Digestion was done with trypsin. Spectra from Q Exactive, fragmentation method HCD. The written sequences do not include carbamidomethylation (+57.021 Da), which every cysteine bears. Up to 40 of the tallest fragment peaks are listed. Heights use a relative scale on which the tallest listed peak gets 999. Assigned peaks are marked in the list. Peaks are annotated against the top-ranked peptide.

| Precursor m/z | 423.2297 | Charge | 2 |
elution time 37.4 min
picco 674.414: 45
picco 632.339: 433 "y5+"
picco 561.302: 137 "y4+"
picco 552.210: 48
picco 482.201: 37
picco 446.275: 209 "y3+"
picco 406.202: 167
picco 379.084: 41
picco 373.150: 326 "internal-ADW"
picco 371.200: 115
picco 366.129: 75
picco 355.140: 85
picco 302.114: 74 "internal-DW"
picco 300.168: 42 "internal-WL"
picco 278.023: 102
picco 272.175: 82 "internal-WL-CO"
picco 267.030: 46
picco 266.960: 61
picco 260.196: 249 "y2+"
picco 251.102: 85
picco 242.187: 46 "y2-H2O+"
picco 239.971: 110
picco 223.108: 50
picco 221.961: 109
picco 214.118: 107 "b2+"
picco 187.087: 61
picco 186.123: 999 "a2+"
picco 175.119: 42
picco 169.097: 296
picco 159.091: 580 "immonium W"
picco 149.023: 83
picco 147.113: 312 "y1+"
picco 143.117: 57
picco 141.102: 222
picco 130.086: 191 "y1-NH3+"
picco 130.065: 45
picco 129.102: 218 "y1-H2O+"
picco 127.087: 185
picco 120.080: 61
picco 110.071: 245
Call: NVADWLK 0.99
Chemical formula: C39H60N10O11 | Mass error: +0.6 ppm | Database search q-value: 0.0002 | Order not fixed by the main ion series: N1-V2